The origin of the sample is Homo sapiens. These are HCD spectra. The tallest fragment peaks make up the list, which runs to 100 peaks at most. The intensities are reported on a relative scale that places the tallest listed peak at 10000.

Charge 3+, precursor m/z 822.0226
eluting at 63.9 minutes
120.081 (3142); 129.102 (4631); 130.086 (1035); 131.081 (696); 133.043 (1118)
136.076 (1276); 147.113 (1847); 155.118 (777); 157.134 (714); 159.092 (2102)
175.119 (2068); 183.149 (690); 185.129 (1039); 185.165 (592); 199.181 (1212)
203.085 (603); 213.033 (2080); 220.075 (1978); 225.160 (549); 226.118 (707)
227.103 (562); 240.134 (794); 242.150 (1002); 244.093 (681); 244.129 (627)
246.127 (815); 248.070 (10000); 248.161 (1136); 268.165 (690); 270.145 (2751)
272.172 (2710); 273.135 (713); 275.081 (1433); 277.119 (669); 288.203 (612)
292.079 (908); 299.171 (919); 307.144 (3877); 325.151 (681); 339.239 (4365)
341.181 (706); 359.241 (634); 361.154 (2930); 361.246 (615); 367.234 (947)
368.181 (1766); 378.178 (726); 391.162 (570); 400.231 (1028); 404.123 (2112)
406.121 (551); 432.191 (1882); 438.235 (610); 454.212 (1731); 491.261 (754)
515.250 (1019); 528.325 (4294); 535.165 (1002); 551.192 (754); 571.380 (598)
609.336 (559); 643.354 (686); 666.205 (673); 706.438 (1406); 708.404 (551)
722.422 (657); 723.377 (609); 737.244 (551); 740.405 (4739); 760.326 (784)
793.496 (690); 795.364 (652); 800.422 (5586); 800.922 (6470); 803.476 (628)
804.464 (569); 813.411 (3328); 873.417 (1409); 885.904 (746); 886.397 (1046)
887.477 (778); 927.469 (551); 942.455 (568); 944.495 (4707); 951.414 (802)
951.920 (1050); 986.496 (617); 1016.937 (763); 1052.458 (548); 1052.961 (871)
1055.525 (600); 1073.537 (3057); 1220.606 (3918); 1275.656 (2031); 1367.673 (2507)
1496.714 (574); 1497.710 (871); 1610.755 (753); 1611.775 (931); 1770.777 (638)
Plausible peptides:
- SC[Carbamidomethyl]IAMMC[Carbamidomethyl]NEFFEGFPDKQPR (0.99)
Mods: carbamidomethylation on C2 and carbamidomethylation on C7 | Elemental formula: C106H158N28O32S4 | Monoisotopic mass: 2463.0480 Da | Explained intensity: 45% | Cleavages seen: 18 of 19 | Stretches of unproven order: S1-C2
Assigned peaks:
mz,ion
120.081,immonium F
133.043,immonium C(cam)
175.119,y1+
220.075,a2+
248.070,b2+
272.172,y2+
341.181,int(PDK)
361.154,b3+
391.162,int(NEF)
400.231,y3+
404.123,int(C[Carbamidomethyl]NE)
406.121,int(MC[Carbamidomethyl]N)
432.191,b4+
528.325,y4+
535.165,int(MC[Carbamidomethyl]NE)
551.192,int(C[Carbamidomethyl]NEF)
643.354,y5+
723.377,y6-NH3+
740.405,y6+
885.904,y14++
887.477,y7+
927.469,y8-NH3+
944.495,y8+
951.414,y15++
951.920,y15++ 13C
1016.937,y16++
1052.458,y17++
1052.961,y17++ 13C
1055.525,y9-H2O+
1073.537,y9+
1220.606,y10+
1367.673,y11+
1496.714,y12+
1497.710,y12+ 13C
1610.755,y13+
1770.777,y14+